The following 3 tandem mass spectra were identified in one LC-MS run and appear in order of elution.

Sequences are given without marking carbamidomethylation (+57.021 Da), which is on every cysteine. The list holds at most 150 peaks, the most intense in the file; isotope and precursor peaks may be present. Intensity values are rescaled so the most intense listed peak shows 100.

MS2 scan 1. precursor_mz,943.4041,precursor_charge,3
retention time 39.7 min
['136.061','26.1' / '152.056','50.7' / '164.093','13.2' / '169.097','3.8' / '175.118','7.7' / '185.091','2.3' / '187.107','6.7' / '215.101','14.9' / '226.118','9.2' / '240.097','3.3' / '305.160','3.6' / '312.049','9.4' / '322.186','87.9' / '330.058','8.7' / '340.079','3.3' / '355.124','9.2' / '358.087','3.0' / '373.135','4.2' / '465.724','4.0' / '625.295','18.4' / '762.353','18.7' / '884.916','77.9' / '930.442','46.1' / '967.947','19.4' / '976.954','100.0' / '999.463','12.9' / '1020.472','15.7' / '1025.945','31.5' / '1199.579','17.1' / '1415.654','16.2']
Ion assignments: 169.10 = internal-PA, 175.12 = y1+, 185.09 = internal-SP, 187.11 = a2+, 215.10 = b2+, 226.12 = internal-PQ, 305.16 = y2-NH3+, 322.19 = y2+, 465.72 = y8++, 625.30 = y5+, 762.35 = y6+, 884.92 = y16-H3PO4++, 930.44 = y8+, 976.95 = y18-H3PO4++, 999.46 = y9-H3PO4+, 1020.47 = y19-H3PO4++, 1025.95 = y18++, 1199.58 = y11-H3PO4+, 1415.65 = y13-H3PO4+
Proposed sequence: VDSSTNSSPSPQQSESLS[Phospho]PAHTSDFR (confidence 90%)

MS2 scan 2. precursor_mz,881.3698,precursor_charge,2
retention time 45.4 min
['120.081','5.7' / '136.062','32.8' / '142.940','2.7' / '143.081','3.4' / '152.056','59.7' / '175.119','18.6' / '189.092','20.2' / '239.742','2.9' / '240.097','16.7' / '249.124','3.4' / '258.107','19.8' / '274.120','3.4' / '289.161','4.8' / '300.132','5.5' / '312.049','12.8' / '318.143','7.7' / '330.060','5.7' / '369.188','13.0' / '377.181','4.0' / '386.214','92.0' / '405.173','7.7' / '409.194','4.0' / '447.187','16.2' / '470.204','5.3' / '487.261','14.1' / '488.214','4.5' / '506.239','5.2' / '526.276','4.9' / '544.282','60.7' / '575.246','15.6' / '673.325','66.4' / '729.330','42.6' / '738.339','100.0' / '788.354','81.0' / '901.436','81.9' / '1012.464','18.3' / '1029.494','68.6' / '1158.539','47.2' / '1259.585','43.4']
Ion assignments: 120.08 = imm. F, 175.12 = y1+, 249.12 = internal-FT, 258.11 = b3-H3PO4+, 289.16 = y2+, 369.19 = y3-NH3+, 386.21 = y3+, 405.17 = b4-H3PO4+, 487.26 = y4+, 526.28 = y5-H2O+, 544.28 = y5+, 673.33 = y6+, 738.34 = y13-H3PO4++, 788.35 = y7+, 901.44 = y8+, 1012.46 = y9-NH3+, 1029.49 = y9+, 1158.54 = y10+, 1259.59 = y11+
Proposed sequence: TSS[Phospho]FTEQLDEGTPNR (confidence 95%)

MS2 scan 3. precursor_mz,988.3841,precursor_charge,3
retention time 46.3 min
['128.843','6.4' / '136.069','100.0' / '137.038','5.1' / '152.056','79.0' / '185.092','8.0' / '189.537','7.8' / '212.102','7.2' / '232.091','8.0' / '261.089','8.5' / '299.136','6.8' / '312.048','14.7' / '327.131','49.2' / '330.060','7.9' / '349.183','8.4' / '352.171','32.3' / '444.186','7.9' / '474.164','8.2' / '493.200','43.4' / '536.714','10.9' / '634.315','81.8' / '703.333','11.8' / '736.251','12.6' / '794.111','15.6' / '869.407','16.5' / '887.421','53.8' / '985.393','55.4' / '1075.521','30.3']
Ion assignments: 185.09 = internal-SP, 212.10 = internal-PGG, 232.09 = b3+, 261.09 = internal-ME, 299.14 = internal-SPGG, 327.13 = internal-YY, 349.18 = y3+, 352.17 = y7-H3PO4++, 474.16 = b5-H2O+, 493.20 = y9++, 536.71 = y10++, 634.32 = y6+, 703.33 = y7-H3PO4+, 736.25 = b7+, 887.42 = y9-H3PO4+, 985.39 = y9+, 1075.52 = y11-H3PO4+
Proposed sequence: SGSMEEDVDTSPGGDYYTSPSS[Phospho]PTSSSR (confidence 90%)

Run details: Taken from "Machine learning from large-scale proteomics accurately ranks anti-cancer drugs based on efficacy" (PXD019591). Species sampled: Homo sapiens. Sample conditions: material: cancer cell line. The sample was digested using trypsin. Source instrument: Q Exactive Plus.